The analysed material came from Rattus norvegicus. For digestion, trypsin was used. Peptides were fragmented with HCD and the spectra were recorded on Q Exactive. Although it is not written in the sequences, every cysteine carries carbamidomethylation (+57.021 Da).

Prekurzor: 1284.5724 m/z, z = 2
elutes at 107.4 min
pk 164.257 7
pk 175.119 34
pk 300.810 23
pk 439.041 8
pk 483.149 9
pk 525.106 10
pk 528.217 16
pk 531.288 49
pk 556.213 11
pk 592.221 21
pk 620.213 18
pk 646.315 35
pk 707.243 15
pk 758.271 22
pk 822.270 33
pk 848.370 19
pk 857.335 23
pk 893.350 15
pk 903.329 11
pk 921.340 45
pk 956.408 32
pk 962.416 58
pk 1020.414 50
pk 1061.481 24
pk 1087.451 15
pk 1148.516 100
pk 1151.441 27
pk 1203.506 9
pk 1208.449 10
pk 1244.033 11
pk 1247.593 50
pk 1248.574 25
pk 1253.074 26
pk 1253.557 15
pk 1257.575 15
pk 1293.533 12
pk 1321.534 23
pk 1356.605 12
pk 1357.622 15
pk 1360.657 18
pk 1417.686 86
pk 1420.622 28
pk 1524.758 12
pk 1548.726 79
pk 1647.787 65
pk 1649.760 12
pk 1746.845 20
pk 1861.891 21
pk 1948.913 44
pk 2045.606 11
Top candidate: YM(+15.99)N(+0.98)GHSDVVMGLVSVNSDDLNER
Confidence: 95%
Mods: oxidation on M2 and deamidation on N3
Chemical formula: C105H166N30O41S2
Monoisotopic mass: 2567.1268 Da
Precursor mass error: +1.3 ppm
Share of listed intensity explained: 81%
From protein: Cystathionine gamma-lyase (Cth, A0A0G2K3C5)
Precursor neutral mass: 2567.130 Da
Order not fixed by the main ion series: Y1-G4, S17-D18, L20-E22
Marked peaks: y1 (175.119); b4 (483.149); y4 (531.288); b5-CH4SO (556.213); a5 (592.221); b5 (620.213); y5 (646.315); b6 (707.243); b7-CH4SO (758.271); b7 (822.270); y7 (848.370); b8-CH4SO (857.335); b8-H2O (903.329); b8 (921.340); b9-CH4SO (956.408); y8 (962.416); b9 (1020.414); y9 (1061.481); b10-CH4SO (1087.451); y10 (1148.516); b10 (1151.441); b11 (1208.449); y11 (1247.593); b12 (1321.534); y12 (1360.657); y13 (1417.686); b13 (1420.622); y14 (1548.726); y15 (1647.787); y16 (1746.845); y17 (1861.891); y18 (1948.913)